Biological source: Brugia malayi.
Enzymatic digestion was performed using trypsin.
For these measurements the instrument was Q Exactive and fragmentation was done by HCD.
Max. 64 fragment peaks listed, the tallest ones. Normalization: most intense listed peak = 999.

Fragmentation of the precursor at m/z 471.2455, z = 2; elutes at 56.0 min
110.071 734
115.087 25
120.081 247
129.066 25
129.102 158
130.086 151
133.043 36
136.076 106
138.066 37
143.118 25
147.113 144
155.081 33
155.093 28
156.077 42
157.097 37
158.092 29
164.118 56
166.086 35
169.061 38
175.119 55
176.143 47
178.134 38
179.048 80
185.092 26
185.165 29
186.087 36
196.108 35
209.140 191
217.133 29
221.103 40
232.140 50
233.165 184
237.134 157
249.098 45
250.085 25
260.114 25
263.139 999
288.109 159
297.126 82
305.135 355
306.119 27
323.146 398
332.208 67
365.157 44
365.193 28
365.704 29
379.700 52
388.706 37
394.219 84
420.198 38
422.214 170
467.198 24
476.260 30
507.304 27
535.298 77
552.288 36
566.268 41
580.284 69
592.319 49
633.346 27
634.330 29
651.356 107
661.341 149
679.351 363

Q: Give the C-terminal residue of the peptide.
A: It is phenylalanine (F).

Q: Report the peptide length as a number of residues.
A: 9 amino acid residues.

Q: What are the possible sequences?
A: GQHVLGSPF (almost certain, 99%)

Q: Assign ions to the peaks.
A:
263.14,y2
110.07,Imm-H
323.15,b3
679.35,b7
305.14,b3-H2O
120.08,Imm-F
209.14,HV-CO internal
422.21,b4
237.13,HV internal
661.34,b7-H2O
651.36,a7
394.22,a4
535.30,b5
379.70,b8-H2O++
592.32,b6
169.06,b2-NH3
157.10,SP-CO internal
388.71,b8++
186.09,b2
166.09,y1
158.09,a2
365.19,QHV internal
507.30,a5
306.12,b3-NH3
185.09,SP internal

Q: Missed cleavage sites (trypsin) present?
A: None were missed.